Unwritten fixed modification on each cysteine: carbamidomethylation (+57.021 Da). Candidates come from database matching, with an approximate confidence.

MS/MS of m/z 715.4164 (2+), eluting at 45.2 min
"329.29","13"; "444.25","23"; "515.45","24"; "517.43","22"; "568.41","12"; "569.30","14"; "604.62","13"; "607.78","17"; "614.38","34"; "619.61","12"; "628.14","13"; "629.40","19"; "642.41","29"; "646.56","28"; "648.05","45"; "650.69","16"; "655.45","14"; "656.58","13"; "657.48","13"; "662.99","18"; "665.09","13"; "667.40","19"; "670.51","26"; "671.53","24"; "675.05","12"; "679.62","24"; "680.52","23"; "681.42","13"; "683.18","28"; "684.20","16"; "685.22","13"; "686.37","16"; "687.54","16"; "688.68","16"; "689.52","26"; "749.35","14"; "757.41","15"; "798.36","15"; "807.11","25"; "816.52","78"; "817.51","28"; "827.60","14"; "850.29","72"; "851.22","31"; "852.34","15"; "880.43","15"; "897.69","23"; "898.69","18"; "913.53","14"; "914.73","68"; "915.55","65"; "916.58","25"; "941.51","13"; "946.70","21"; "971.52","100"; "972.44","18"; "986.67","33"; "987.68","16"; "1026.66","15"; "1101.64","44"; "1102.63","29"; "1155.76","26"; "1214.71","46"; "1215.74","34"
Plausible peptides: {"SKLDAVVAEIEKK": 0.99}
PTMs: none
Calculated monoisotopic mass: 1428.8188 Da
Intensity explained: 38%
Cleavages seen: 9 of 12
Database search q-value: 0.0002
From protein: Short-chain dehydrogenase (TCDM_14510, V5B6S6)
Location: 80-92
Observed mass: 1428.818 Da
Order not shown by the fragments: S1-K2, V7-A8
What each peak is: {"b3": 329.29, "b4": 444.25, "b5": 515.45, "y4": 517.43, "b6": 614.38, "y5-NH3": 629.40, "y5": 646.56, "y7": 816.52, "y7 isotope": 817.51, "b9": 913.53, "y8": 915.55, "y8 isotope": 916.58, "y9": 986.67, "y9 isotope": 987.68, "b10": 1026.66, "y10": 1101.64, "y10 isotope": 1102.63, "b11": 1155.76, "y11": 1214.71, "y11 isotope": 1215.74}

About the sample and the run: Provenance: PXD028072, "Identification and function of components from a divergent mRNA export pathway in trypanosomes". Species: Trypanosoma cruzi Dm28c. Sample conditions: strain: Dm28c; genotype: wild type. Proteolytic enzyme: trypsin. The mass spectrometer was LTQ Orbitrap XL ETD. Fragments were measured at unit resolution, so match them within 0.5 m/z.